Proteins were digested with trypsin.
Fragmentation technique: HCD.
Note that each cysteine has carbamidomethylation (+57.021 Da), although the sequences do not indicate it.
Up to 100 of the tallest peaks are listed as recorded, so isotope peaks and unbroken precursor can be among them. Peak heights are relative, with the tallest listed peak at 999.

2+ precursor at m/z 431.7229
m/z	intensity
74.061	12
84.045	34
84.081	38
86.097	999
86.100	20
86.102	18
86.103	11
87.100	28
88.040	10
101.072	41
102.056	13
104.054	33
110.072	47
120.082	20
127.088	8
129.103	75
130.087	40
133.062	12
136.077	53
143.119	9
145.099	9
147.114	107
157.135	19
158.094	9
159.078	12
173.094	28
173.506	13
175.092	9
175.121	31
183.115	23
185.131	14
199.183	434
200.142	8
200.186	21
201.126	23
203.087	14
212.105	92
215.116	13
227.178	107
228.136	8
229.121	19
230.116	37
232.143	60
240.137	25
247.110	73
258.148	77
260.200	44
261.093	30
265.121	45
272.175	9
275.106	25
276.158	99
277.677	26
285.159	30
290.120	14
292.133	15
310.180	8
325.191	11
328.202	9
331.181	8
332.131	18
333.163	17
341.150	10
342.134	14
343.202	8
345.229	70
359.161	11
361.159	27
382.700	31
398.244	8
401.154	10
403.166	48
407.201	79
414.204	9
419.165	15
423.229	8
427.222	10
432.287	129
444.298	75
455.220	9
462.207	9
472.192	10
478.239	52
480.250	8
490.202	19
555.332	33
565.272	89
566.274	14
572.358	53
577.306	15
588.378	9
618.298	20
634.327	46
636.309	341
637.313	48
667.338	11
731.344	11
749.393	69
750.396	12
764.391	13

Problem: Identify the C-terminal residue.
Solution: Lysine, symbol K.

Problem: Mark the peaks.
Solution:
m/z 147.114: y1
m/z 276.158: y2
m/z 423.229: y3
m/z 480.250: y4
m/z 577.306: y5
m/z 634.327: y6
m/z 229.121: b2
m/z 129.103: y1-H2O
m/z 130.087: y1-NH3
m/z 731.344: y7-H2O
m/z 201.126: a2
m/z 258.148: a3
m/z 212.105: internal GPG
m/z 84.045: Imm-E-H2O
m/z 84.081: Imm-K-NH3
m/z 86.097: Imm-L/I
m/z 88.040: Imm-D
m/z 102.056: Imm-E
m/z 120.082: Imm-F

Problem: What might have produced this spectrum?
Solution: IDGPGFEK
Chance of being right: 98%
Likely also present: LLASAMEK, charge 2, m/z 431.74; its peaks: b2 227.178, y3 407.201, y4 478.239, y5 565.272, y6 636.309, y7 749.393